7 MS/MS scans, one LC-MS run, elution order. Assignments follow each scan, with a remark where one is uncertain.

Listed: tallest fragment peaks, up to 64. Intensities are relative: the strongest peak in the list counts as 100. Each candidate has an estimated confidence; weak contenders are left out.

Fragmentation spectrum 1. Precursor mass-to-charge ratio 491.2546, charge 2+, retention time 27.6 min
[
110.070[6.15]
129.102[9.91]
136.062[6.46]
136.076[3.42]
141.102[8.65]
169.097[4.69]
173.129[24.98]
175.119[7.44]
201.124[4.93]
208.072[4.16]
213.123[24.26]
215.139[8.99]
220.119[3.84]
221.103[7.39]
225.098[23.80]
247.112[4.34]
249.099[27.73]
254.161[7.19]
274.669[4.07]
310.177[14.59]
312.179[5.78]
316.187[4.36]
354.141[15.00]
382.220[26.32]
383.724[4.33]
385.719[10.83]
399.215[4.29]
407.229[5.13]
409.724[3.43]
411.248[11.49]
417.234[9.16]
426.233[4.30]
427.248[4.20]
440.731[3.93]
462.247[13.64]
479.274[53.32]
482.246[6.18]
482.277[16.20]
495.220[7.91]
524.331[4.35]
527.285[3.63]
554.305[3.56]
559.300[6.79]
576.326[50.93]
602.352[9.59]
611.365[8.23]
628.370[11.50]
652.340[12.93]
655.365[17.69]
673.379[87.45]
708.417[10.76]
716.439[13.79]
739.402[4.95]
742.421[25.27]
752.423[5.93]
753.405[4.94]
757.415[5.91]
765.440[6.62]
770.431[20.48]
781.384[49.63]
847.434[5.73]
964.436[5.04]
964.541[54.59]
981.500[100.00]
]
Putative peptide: SHEPKSPSL, probability 85%
Ions assigned:
m/z 110.070: imm. H
m/z 201.124: y2-H2O
m/z 225.098: b2
m/z 316.187: y3
m/z 354.141: b3
m/z 482.246: parent-H2O++
m/z 628.370: y6
m/z 739.402: y7-H2O
m/z 757.415: y7
m/z 981.500: parent

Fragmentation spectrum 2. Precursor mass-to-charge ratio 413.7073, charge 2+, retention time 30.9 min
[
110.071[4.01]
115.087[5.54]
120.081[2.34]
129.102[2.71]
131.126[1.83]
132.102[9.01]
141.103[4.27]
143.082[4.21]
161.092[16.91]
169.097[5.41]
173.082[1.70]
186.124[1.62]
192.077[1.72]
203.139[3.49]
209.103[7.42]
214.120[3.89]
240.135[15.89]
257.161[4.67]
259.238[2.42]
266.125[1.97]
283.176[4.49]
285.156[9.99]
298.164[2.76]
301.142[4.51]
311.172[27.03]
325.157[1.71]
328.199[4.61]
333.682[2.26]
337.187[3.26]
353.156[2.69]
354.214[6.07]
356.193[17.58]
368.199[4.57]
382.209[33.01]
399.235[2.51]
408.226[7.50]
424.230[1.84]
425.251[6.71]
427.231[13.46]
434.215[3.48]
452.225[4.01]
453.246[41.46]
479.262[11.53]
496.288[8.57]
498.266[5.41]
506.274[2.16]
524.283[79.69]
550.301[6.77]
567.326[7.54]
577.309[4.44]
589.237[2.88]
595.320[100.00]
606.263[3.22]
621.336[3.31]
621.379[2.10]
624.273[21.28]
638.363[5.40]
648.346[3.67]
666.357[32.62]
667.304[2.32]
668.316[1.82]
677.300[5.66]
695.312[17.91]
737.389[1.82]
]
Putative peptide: AHGSVGDAI, probability 90%
Ions assigned:
m/z 110.071: imm. H
m/z 132.102: y1
m/z 203.139: y2
m/z 209.103: b2
m/z 266.125: b3
m/z 353.156: b4
m/z 424.230: a5
m/z 434.215: b5-H2O
m/z 452.225: b5
m/z 606.263: b7-H2O
m/z 624.273: b7
m/z 677.300: b8-H2O
m/z 695.312: b8

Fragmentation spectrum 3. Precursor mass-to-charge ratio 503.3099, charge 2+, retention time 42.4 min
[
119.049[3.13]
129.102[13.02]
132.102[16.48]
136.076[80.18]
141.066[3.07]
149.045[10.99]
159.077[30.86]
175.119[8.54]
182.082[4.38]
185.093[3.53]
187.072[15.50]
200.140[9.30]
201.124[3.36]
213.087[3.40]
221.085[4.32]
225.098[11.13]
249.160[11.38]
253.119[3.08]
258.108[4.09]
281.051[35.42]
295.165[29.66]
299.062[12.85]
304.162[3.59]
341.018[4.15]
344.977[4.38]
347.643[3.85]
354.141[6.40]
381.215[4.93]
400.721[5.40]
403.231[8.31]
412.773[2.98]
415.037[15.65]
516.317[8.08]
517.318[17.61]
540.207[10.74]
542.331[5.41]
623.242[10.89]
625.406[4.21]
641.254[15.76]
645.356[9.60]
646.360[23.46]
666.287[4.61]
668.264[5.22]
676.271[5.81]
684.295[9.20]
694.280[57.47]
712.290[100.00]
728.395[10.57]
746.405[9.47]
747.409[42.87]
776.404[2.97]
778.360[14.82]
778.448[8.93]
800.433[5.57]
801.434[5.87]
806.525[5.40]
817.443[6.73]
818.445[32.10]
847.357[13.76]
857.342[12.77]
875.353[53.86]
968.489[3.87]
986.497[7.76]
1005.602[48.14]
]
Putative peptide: KVANLVKAY, probability 90%
Ions assigned:
m/z 136.076: imm. Y
m/z 182.082: y1
m/z 253.119: y2
m/z 381.215: y3
m/z 412.773: b8++
m/z 625.406: b6
m/z 778.448: y7
m/z 806.525: b8-H2O
Further peaks fit a co-eluting peptide: DAATEIVER, 2+, precursor 502.26. Ions: y1 175.119, b2 187.072, b3 258.108, y2 304.162, y3 403.231, y4 516.317, y5 645.356, y6 746.405, y7 817.443

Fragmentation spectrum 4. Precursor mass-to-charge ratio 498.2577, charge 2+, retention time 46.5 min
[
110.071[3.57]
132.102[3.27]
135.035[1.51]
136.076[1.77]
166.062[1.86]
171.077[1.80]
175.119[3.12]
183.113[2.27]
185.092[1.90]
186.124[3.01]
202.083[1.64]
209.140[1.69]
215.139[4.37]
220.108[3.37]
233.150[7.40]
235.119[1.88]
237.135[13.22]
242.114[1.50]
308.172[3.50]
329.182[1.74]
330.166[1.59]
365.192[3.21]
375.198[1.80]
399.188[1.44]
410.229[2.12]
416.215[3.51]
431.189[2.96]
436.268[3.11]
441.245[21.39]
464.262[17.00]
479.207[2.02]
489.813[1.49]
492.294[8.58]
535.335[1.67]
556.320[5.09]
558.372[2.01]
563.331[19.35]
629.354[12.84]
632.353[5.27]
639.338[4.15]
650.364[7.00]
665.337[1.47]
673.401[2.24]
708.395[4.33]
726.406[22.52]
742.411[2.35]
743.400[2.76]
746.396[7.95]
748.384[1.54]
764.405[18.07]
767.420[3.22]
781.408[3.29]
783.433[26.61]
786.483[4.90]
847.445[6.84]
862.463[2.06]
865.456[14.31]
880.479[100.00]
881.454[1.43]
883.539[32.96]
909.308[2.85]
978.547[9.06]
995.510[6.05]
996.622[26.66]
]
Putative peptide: DPGPHGFLR, probability 99%
Ions assigned:
m/z 110.071: imm. H
m/z 175.119: y1
m/z 185.092: a2
m/z 242.114: a3
m/z 492.294: y4
m/z 629.354: y5
m/z 726.406: y6
m/z 783.433: y7
m/z 880.479: y8
m/z 995.510: parent
Further peaks fit a co-eluting peptide: VHAGVVSNTL, 2+, precursor 498.78. Ions: y1 132.102, y2 233.150, b2 237.135, b3 308.172, b4 365.192, b5 464.262, b6 563.331, b7 650.364, b8 764.405, b9 865.456

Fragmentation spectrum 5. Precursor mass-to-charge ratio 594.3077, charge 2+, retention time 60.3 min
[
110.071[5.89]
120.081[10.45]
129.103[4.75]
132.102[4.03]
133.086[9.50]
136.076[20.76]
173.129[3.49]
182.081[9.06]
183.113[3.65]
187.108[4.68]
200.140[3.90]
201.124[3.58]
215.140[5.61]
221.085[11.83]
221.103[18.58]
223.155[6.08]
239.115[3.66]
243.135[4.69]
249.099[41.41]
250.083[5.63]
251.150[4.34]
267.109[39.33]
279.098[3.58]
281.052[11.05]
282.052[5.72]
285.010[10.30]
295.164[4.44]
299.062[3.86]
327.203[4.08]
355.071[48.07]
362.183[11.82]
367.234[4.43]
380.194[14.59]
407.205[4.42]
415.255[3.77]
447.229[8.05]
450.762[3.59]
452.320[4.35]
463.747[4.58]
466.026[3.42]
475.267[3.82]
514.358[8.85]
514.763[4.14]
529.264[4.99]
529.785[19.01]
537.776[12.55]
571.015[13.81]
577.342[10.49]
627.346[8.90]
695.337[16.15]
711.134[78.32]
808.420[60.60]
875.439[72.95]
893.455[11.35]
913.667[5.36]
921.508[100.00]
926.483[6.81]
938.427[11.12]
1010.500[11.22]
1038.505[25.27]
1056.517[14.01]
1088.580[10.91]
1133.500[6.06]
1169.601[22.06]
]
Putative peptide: EHIIREDYL, probability 99%
Ions assigned:
m/z 110.071: imm. H
m/z 132.102: y1
m/z 136.076: imm. Y
m/z 223.155: int. HI-CO
m/z 239.115: a2
m/z 249.099: b2-H2O
m/z 251.150: int. HI
m/z 267.109: b2
m/z 279.098: int. DY
m/z 295.164: y2
m/z 362.183: b3-H2O
m/z 380.194: b3
m/z 447.229: b7++
m/z 475.267: b4-H2O
m/z 529.785: y8++
m/z 695.337: y5
m/z 808.420: y6
m/z 875.439: b7-H2O
m/z 893.455: b7
m/z 921.508: y7
m/z 1038.505: b8-H2O
m/z 1056.517: b8

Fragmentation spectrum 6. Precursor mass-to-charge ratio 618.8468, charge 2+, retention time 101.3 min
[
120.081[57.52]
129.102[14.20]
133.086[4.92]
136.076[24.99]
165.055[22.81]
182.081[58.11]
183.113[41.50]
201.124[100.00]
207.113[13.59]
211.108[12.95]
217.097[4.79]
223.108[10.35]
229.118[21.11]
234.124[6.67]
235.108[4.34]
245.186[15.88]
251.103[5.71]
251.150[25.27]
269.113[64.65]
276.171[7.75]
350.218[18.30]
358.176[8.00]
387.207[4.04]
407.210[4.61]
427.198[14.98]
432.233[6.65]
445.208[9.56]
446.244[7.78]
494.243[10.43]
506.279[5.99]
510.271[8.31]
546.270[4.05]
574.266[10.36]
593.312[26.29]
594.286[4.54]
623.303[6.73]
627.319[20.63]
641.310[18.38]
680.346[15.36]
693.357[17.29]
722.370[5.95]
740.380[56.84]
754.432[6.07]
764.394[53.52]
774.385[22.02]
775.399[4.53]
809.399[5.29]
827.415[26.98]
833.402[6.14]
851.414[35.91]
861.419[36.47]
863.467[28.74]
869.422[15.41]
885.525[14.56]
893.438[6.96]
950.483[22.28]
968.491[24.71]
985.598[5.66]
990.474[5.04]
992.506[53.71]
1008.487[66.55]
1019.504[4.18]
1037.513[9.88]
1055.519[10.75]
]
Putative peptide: VHEDIVAVELL, probability 75% or KSVSYQAVEIL, probability 15%
More than one sequence is compatible with the scan.
Ions assigned for the first candidate:
m/z 245.186: y2
m/z 432.233: b8++
m/z 594.286: b5
m/z 693.357: b6
m/z 764.394: b7
m/z 863.467: b8
m/z 992.506: b9
Further peaks fit a co-eluting peptide: EVFSFKMVSY, 2+, precursor 618.80. Ions: y1 182.081, b2 229.118, y2 269.113, y5 627.319, y6 774.385, y7 861.419, b7 869.422, b8 968.491, y8 1008.487, b9 1055.519

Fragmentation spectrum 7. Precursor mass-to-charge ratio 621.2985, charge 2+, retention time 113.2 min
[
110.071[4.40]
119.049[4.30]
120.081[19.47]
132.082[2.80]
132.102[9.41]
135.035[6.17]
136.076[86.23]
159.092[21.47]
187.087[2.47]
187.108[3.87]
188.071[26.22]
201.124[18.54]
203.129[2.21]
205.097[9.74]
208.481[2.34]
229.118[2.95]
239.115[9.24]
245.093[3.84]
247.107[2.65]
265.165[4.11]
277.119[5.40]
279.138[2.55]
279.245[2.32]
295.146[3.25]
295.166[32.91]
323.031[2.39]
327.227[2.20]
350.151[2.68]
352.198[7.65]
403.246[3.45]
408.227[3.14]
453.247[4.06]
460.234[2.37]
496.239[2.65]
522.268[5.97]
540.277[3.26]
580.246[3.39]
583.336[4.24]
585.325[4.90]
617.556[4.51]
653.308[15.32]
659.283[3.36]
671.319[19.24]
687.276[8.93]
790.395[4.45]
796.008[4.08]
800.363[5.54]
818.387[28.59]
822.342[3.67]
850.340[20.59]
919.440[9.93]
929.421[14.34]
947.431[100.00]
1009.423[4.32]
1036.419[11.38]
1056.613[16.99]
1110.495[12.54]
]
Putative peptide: THLTSMFEYL, probability 99%
Ions assigned:
m/z 110.071: imm. H
m/z 120.081: imm. F
m/z 132.102: y1
m/z 136.076: imm. Y
m/z 239.115: b2
m/z 277.119: int. FE
m/z 295.166: y2
m/z 352.198: b3
m/z 453.247: b4
m/z 522.268: b5-H2O
m/z 540.277: b5
m/z 653.308: b6-H2O
m/z 671.319: b6
m/z 790.395: a7
m/z 818.387: b7
m/z 919.440: a8
m/z 929.421: b8-H2O
m/z 947.431: b8
m/z 1110.495: b9

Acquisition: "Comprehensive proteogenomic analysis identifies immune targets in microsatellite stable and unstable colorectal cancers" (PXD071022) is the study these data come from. In terms of species, the sample is from Homo sapiens. HLA class I immunopeptidomics of primary colorectal tumours was combined with matched RNA-seq. The aim was to find tumour-associated and aberrantly expressed tumour-specific antigens, and to test whether microsatellite-stable tumours are antigen poor compared with microsatellite-unstable ones. Each tumour gave one immunoprecipitation, injected twice. Experimental condition: material: primary tumor tissue (colon); clinical group: colorectal adenocarcinoma; extract: HLA class I peptides (W6/32 immunoprecipitation). The peptides were measured without protease digestion. The instrument in this experiment was Orbitrap Ascend.